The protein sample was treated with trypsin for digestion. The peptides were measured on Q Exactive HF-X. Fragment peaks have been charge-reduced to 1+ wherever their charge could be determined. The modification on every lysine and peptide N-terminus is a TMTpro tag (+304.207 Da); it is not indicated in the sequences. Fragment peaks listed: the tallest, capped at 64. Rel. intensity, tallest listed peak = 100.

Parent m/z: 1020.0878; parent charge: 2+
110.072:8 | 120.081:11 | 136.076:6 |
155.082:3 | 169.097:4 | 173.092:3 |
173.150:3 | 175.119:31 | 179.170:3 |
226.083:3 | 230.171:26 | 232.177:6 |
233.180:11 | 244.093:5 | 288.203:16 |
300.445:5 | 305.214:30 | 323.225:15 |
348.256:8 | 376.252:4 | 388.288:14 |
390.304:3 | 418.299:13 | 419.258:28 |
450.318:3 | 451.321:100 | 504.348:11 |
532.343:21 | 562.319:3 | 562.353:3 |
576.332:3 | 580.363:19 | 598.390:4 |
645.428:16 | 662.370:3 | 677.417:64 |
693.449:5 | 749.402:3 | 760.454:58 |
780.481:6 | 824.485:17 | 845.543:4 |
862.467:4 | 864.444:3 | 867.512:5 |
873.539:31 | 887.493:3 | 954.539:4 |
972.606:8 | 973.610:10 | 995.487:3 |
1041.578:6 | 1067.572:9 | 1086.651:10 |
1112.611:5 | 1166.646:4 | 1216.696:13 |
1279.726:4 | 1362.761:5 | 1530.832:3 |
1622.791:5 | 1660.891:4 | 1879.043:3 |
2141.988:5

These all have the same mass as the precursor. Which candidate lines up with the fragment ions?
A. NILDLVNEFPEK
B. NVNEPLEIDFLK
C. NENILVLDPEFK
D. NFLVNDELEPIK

Candidate A. The b and y ion matches total 15 for A, 2 for B, 5 for C and 2 for D.

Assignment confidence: firm, 99%
Annotated peaks:
m/z 120.08: immonium F
m/z 226.08: int. NE-H2O
m/z 244.09: int. NE
m/z 305.21: intact tag
m/z 419.26: b1
m/z 451.32: y1
m/z 504.35: a2
m/z 532.34: b2
m/z 562.35: y2-H2O
m/z 580.36: y2
m/z 645.43: b3
m/z 677.42: y3
m/z 760.45: b4
m/z 824.49: y4
m/z 845.54: a5
m/z 873.54: b5
m/z 972.61: b6
m/z 973.61: b6 13C
m/z 1067.57: y6
m/z 1086.65: b7
m/z 1166.65: y7
m/z 1279.73: y8
m/z 1362.76: b9